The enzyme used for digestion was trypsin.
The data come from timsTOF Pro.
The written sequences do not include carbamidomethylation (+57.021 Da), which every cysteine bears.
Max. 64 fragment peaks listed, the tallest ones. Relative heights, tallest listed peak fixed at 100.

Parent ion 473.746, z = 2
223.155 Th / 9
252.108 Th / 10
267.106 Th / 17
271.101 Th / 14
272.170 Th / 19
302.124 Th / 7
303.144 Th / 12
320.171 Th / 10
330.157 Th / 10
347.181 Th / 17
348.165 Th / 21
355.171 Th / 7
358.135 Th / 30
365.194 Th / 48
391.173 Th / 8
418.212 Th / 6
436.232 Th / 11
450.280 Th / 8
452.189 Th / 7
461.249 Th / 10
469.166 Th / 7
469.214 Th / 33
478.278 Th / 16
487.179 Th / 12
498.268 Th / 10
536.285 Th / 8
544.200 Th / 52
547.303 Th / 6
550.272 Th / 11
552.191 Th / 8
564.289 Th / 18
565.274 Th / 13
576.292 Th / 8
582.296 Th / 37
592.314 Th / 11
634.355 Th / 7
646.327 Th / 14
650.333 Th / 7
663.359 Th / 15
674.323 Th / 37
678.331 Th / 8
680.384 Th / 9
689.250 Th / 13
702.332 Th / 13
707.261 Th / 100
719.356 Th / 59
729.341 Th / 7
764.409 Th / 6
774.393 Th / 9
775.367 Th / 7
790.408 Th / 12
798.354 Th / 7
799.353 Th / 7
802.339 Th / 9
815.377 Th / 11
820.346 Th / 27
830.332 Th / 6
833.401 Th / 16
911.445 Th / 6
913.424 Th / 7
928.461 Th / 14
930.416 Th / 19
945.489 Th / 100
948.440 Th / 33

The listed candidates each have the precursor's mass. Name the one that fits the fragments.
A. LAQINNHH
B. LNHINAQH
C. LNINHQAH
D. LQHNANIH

Selected: B, LNHINAQH.

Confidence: firm, 99%
Peak annotations: y6 719.356, b3 365.194, y5 582.296, y4 469.214, b3-NH3 348.165, b3-H2O 347.181, y2-NH3 267.106, y7 833.401, b4 478.278, b6 663.359, b6-NH3 646.327, y5-NH3 565.274, y6-NH3 702.332, b5 592.314, internal-HINA 436.232, b4-NH3 461.249, b7-NH3 774.393, a4 450.280, y3 355.171, y4-NH3 452.189